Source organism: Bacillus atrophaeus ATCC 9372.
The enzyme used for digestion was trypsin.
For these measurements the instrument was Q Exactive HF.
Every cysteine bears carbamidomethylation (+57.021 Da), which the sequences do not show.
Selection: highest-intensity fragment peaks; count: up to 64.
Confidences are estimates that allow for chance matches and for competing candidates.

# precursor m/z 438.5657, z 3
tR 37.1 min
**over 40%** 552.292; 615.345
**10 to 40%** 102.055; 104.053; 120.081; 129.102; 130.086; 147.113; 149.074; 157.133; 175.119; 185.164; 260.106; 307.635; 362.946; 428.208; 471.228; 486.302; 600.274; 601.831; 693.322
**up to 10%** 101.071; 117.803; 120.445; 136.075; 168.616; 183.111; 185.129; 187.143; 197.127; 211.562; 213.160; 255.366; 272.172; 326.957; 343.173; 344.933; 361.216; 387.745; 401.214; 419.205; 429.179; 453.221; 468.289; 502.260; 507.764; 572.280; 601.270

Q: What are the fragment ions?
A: 175.119 y1 +R, 272.172 y2 +P, 486.302 y4 +LT, 615.345 y5 +E, 343.173 b3 +RAD, 471.228 b4 +Q, 600.274 b5 +E, 468.289 y4-H2O, 453.221 b4-H2O, 572.280 a5, 101.071 imm Q, 102.055 imm E

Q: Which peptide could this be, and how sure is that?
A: RADQEVELTPR
Certainty: 0.99

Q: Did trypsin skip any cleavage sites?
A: Yes; the enzyme missed 1, after R1.

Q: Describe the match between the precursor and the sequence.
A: Compared with the calculated m/z (438.5651), the error amounts to +1.3 ppm.

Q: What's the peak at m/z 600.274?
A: The peak at m/z 600.274 is the ion b5, which here means the first 5 residues (RADQE), charge 1+.

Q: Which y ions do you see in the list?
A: y1, y2, y4 and y5.